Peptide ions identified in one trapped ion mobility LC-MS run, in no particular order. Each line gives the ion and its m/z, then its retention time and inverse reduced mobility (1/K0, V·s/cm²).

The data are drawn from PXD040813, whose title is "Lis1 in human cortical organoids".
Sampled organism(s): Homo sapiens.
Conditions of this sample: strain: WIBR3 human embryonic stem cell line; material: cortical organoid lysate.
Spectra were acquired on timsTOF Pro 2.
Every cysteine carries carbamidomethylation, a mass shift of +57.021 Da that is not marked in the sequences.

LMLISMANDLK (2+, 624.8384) RT 63.7 min; 1/K0 = 0.937
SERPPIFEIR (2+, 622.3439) RT 39.3 min; 1/K0 = 0.916
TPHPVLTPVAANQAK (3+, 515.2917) RT 24.6 min; 1/K0 = 0.835
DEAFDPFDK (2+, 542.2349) RT 50.2 min; 1/K0 = 0.821
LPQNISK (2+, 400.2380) RT 15.7 min; 1/K0 = 0.715
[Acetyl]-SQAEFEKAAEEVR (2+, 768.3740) RT 46.8 min; 1/K0 = 1.043
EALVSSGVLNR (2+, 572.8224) RT 35.9 min; 1/K0 = 0.860
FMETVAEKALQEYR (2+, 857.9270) RT 53.9 min; 1/K0 = 1.112
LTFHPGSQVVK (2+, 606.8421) RT 25.5 min; 1/K0 = 0.889
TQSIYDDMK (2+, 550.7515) RT 24.7 min; 1/K0 = 0.839
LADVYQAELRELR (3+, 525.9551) RT 49.5 min; 1/K0 = 0.819
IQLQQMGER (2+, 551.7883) RT 25.4 min; 1/K0 = 0.838
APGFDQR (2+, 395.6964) RT 9.5 min; 1/K0 = 0.720
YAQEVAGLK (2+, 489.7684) RT 20.3 min; 1/K0 = 0.792
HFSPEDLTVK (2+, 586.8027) RT 33.5 min; 1/K0 = 0.878
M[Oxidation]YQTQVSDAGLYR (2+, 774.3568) RT 33.5 min; 1/K0 = 0.986
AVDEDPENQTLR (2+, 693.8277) RT 21.8 min; 1/K0 = 0.916
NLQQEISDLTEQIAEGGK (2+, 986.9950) RT 81.8 min; 1/K0 = 1.102
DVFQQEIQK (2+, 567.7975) RT 32.6 min; 1/K0 = 0.850
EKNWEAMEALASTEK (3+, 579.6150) RT 46.4 min; 1/K0 = 0.816
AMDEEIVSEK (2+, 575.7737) RT 25.0 min; 1/K0 = 0.875
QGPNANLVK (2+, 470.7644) RT 12.6 min; 1/K0 = 0.781
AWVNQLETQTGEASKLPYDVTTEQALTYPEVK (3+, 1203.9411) RT 71.7 min; 1/K0 = 1.124
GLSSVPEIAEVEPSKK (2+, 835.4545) RT 42.4 min; 1/K0 = 1.080
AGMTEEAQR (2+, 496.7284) RT 6.1 min; 1/K0 = 0.783
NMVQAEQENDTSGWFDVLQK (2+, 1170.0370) RT 67.4 min; 1/K0 = 1.202
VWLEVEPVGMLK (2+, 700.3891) RT 70.0 min; 1/K0 = 0.960
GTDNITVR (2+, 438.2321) RT 10.9 min; 1/K0 = 0.741
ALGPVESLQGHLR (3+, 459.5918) RT 40.2 min; 1/K0 = 0.769
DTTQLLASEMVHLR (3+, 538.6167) RT 60.0 min; 1/K0 = 0.814
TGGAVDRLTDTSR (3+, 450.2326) RT 15.5 min; 1/K0 = 0.719
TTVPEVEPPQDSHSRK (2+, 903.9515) RT 16.8 min; 1/K0 = 1.038